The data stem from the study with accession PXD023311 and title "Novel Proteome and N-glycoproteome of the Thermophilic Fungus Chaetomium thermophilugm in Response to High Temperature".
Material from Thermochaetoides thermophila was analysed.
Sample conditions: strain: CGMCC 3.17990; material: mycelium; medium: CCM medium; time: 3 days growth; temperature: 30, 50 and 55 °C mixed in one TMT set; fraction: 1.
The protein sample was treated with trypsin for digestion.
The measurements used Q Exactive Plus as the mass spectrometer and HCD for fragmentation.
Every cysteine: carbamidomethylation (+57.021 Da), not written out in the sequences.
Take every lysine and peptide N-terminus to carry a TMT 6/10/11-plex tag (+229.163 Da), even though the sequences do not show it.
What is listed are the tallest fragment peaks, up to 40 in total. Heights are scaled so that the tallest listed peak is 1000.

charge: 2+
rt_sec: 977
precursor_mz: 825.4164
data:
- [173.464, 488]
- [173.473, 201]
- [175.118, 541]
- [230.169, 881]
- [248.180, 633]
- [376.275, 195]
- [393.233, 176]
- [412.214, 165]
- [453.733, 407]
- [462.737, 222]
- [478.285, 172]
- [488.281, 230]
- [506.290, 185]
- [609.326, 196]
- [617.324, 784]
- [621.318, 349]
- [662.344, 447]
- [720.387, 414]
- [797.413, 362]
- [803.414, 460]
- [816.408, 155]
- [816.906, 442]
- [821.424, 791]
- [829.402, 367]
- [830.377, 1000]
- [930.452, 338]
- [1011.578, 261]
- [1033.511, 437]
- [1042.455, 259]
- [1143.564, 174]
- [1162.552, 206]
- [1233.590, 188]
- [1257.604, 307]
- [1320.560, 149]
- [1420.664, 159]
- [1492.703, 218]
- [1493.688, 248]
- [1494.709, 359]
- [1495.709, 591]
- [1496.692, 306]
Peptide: YNNVTPDEAIER - 0.99
PTMs: only the fixed ones | Elemental formula: C68[13C]4H113N18[15N]O25 | Intensity explained: 41% | Precursor neutral mass: 1648.818 Da | Residues the ladder does not order: P6-D7, I10-E11
Peaks accounted for:
| m/z | ion |
|---|---|
| 175.118 | y1 |
| 488.281 | y4 |
| 617.324 | y5 |
| 829.402 | y7 |
| 930.452 | y8 |
| 1143.564 | y10 |
| 1257.604 | y11 |
| 393.233 | b1 |
| 621.318 | b3 |
| 720.387 | b4 |
| 1033.511 | b7 |
| 1162.552 | b8 |
| 1233.590 | b9 |
| 816.408 | precursor-18^2 |
| 816.906 | precursor-17^2 |
| 230.169 | intact tag |
Likely interfering peptide: TFMPDHPEYER [z=2] - b2 478.285, b3 609.326, y6 830.377, y8 1042.455, y10 1320.560